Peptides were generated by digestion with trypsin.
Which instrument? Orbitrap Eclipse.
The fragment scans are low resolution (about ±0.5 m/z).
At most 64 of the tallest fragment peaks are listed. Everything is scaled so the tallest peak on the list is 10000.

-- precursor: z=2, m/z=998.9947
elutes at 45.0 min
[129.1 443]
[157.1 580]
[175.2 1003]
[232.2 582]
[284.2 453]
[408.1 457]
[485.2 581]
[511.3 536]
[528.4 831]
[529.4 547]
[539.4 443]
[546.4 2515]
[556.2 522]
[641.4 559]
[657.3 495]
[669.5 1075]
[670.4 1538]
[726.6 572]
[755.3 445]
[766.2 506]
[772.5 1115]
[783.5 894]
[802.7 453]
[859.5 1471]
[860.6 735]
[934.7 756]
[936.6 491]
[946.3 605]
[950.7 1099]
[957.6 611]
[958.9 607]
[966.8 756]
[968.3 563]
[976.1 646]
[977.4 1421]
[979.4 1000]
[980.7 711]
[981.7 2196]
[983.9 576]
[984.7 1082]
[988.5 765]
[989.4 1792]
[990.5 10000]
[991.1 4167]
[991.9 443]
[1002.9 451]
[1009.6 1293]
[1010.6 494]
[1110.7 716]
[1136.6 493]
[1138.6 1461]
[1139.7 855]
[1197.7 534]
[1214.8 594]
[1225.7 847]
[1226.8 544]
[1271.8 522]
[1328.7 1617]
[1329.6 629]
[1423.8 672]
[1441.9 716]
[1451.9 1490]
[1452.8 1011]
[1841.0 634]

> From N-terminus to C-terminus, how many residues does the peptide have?
The peptide has 20 residues.

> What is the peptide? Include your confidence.
RAAAWLGGPEESPEGTGVGR (0.99)

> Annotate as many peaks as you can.
990.5 p-H2O++ | 546.4 y6 | 1328.7 y14 | 1451.9 b14 | 859.5 y9 | 1138.6 b11 | 1009.6 b10 | 772.5 y8 | 669.5 b6 | 1452.8 b14 isotope | 175.2 y1 | 783.5 b8 | 1139.7 b11 isotope | 1225.7 b12 | 528.4 a5 or y6-H2O | 988.5 y10 | 860.6 y9 isotope | 1110.7 a11 | 1441.9 y15 | 1841.0 y19 | 1329.6 y14 isotope | 1214.8 y12 | 232.2 y2 | 157.1 y1-H2O | 726.6 b7 | 641.4 a6 | 1226.8 b12 isotope | 1271.8 y13 | 657.3 y7-H2O | 1010.6 b10 isotope | 539.4 b5-NH3 | 129.1 a1

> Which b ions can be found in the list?
b6, b7, b8, b10, b11, b12 and b14.

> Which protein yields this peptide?
Uncharacterized protein (TGME49_220370, S8F8Q9), residues 962 to 981.